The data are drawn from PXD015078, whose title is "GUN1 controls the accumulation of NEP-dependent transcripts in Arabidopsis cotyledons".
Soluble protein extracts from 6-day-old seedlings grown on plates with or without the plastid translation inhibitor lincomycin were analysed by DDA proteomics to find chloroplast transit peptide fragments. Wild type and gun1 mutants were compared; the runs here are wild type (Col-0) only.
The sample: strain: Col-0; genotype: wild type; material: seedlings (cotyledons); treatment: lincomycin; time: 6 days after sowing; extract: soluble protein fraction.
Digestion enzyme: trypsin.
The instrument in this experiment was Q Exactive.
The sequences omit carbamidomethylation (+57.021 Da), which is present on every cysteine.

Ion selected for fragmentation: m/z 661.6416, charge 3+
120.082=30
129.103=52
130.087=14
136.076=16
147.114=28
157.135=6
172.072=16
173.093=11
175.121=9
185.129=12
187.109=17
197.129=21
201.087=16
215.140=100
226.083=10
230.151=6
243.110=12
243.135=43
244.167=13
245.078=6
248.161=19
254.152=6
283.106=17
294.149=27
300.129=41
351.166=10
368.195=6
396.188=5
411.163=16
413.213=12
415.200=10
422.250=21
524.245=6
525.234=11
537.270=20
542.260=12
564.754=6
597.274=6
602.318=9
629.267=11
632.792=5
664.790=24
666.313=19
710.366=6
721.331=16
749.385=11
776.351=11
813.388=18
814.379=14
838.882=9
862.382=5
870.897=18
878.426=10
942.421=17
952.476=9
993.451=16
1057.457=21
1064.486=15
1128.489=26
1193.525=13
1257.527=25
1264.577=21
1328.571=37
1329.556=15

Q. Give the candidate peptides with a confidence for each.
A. LEGNQLAEADEFEDKM[Oxidation]K
Confidence: almost certain, 99%
Could also be: none close

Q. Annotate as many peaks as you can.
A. 215.14 (a2); 129.10 (y1-H2O); 243.14 (b2); 300.13 (GNQ internal); 1328.57 (y11); 120.08 (imm(F)); 147.11 (y1); 294.15 (y2); 1128.49 (y9); 1257.53 (y10); 664.79 (y11^2+); 422.25 (y3); 1057.46 (y8); 1264.58 (y11-CH4SO); 537.27 (y4); 666.31 (y5); 813.39 (y6); 870.90 (y15^2+); 942.42 (y7); 172.07 (GN internal); 993.45 (y8-CH4SO); 721.33 (y12^2+); 201.09 (AE internal); 1064.49 (y9-CH4SO); 130.09 (y1-NH3); 185.13 (LA internal); 542.26 (b5); 413.21 (GNQL internal); 243.11 (NQ internal); 629.27 (y10^2+); 776.35 (y13-H2O^2+); 173.09 (AE-CO internal); 525.23 (b5-NH3); 749.39 (y6-CH4SO); 878.43 (y7-CH4SO); 602.32 (y5-CH4SO); 524.25 (b5-H2O); 230.15 (y2-CH4SO); 564.75 (y9^2+); 157.14 (LA-CO internal); 245.08 (DE internal); 597.27 (y10-CH4SO^2+); 862.38 (y15-NH3^2+); 396.19 (b4-H2O); 632.79 (y11-CH4SO^2+)